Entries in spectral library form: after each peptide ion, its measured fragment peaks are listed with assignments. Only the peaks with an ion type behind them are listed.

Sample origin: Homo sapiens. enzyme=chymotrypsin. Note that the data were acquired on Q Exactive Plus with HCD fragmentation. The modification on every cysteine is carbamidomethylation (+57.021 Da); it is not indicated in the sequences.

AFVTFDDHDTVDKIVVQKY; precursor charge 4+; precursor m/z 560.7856
mz: 101.071, int: 3 "imm Q"
mz: 120.081, int: 100 "imm F"
mz: 136.075, int: 7 "imm Y"
mz: 173.128, int: 14 "internal VT-28"
mz: 182.081, int: 7 "y1"
mz: 185.165, int: 4 "internal IV-28"
mz: 191.118, int: 79 "a2"
mz: 201.123, int: 12 "internal VT"
mz: 213.159, int: 3 "internal IV"
mz: 219.112, int: 36 "b2"
mz: 219.147, int: 11 "internal FV-28"
mz: 221.128, int: 17 "internal TF-28"
mz: 228.134, int: 7 "internal VQ"
mz: 244.130, int: 5 "internal DK"
mz: 247.144, int: 2 "internal FV"
mz: 249.123, int: 3 "internal TF"
mz: 253.093, int: 2 "internal DH"
mz: 257.160, int: 5 "internal QK"
mz: 310.175, int: 17 "y2"
mz: 318.180, int: 5 "b3"
mz: 327.201, int: 2 "internal VVQ"
mz: 356.227, int: 3 "internal VQK"
mz: 420.223, int: 4 "y3-18"
mz: 421.206, int: 4 "y3-17"
mz: 438.233, int: 5 "y3"
mz: 537.302, int: 9 "y4"
mz: 607.975, int: 4 "y15(3+)"
mz: 608.306, int: 5 "y15(3+) 13C"
mz: 636.376, int: 10 "y5"
mz: 641.655, int: 8 "y16(3+)"
mz: 674.677, int: 2 "y17(3+)"
mz: 722.892, int: 3 "y12(2+)"
mz: 723.395, int: 3 "y12(2+) 13C"
mz: 749.458, int: 5 "y6"
mz: 837.915, int: 5 "y14(2+)"
mz: 838.418, int: 7 "y14(2+) 13C"
mz: 911.452, int: 7 "y15(2+)"
mz: 961.977, int: 5 "y16(2+)"
mz: 992.571, int: 2 "y8"
Probability: 0.99

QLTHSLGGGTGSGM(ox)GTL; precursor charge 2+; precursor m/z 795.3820
mz: 110.071, int: 92 "imm H"
mz: 132.102, int: 52 "y1"
mz: 159.076, int: 75 "internal GT"
mz: 205.064, int: 80 "internal GM(ox)"
mz: 214.153, int: 43 "a2"
mz: 233.149, int: 67 "y2"
mz: 242.150, int: 47 "b2"
mz: 272.160, int: 90 "y3-18"
mz: 349.116, int: 38 "internal GSGM(ox)"
mz: 476.215, int: 62 "y5-18"
mz: 539.765, int: 40 "b12-18(2+)"
mz: 550.262, int: 60 "b5-17"
mz: 567.288, int: 48 "b5"
mz: 568.279, int: 100 "b13-18(2+)"
mz: 620.267, int: 37 "y7-18"
mz: 641.797, int: 56 "b14-18(2+)"
mz: 662.364, int: 78 "b6-18"
mz: 675.325, int: 38 "y8-64"
mz: 720.361, int: 35 "b7-17"
mz: 720.827, int: 39 "b16-18(2+)"
mz: 721.324, int: 40 "y8-18"
mz: 737.393, int: 43 "b7"
mz: 777.382, int: 72 "b8-17"
mz: 786.375, int: 40 "p-18(2+)"
mz: 834.411, int: 40 "b9-17"
mz: 851.433, int: 46 "b9"
mz: 935.465, int: 40 "b10-17"
mz: 952.488, int: 41 "b10"
mz: 992.470, int: 37 "b11-17"
mz: 1009.497, int: 46 "b11"
mz: 1153.557, int: 56 "b13"
mz: 1283.558, int: 42 "b14-17"
Probability: 0.99

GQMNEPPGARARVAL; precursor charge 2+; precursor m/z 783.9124
mz: 169.058, int: 2 "b2-17"
mz: 186.087, int: 14 "b2"
mz: 226.118, int: 3 "internal PGA"
mz: 317.126, int: 2 "b3"
mz: 375.133, int: 3 "internal MNE"
mz: 447.269, int: 3 "y9-17(2+)"
mz: 495.796, int: 14 "y10-17(2+)"
mz: 504.308, int: 100 "y10(2+)"
mz: 529.347, int: 2 "y5"
mz: 543.189, int: 3 "b5-17"
mz: 560.212, int: 8 "b5"
mz: 568.830, int: 2 "y11(2+)"
mz: 633.314, int: 9 "b12(2+)"
mz: 682.852, int: 2 "b13(2+)"
mz: 691.375, int: 2 "y13(2+)"
mz: 709.847, int: 2 "b14-17(2+)"
mz: 775.408, int: 13 "p-17(2+)"
mz: 893.528, int: 7 "y9-17"
mz: 990.582, int: 21 "y10-17"
mz: 1007.615, int: 7 "y10"
mz: 1119.632, int: 2 "y11-17"
mz: 1233.663, int: 3 "y12-17"
Probability: 0.99

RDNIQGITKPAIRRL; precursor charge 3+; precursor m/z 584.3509
mz: 101.071, int: 9 "imm Q"
mz: 272.134, int: 9 "b2"
mz: 354.731, int: 7 "y6-17(2+)"
mz: 363.242, int: 9 "y6(2+)"
mz: 578.358, int: 15 "p-18(3+)"
mz: 578.677, int: 100 "p-17(3+)"
mz: 626.897, int: 8 "y11(2+)"
mz: 684.336, int: 16 "b6"
mz: 708.452, int: 26 "y6-17"
mz: 725.474, int: 21 "y6"
mz: 732.427, int: 6 "b13(2+)"
mz: 740.463, int: 9 "y13(2+)"
mz: 769.431, int: 13 "a7"
mz: 797.418, int: 19 "b7"
mz: 797.970, int: 6 "y14(2+)"
mz: 898.470, int: 15 "b8"
mz: 1026.559, int: 7 "b9"
Probability: 0.99